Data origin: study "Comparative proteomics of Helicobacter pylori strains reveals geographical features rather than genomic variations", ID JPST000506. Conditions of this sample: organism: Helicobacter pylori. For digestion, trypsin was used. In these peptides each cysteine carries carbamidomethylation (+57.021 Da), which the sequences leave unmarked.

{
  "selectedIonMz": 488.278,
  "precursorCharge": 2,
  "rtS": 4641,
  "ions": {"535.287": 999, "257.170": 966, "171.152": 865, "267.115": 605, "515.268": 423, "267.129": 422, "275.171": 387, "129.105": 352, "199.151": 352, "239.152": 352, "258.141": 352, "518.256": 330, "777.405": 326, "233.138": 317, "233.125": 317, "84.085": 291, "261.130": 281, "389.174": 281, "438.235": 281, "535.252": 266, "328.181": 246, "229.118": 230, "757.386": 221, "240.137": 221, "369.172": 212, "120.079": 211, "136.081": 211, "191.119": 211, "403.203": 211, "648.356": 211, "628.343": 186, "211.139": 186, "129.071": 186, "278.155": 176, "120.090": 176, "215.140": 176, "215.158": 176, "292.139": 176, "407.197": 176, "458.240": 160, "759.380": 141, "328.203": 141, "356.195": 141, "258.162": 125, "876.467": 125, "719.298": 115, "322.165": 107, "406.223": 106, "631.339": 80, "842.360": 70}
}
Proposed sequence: VVEIPYQK (almost certain)
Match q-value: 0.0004; Precursor neutral mass: 974.541 Da; Order not fixed by the main ion series: Q7-K8
Peak annotations: 171.152 is a2, 258.141 is y2-17, 275.171 is y2, 328.181 is b3, 438.235 is y3, 518.256 is y4-17, 535.287 is y4, 631.339 is y5-17, 648.356 is y5, 777.405 is y6, 876.467 is y7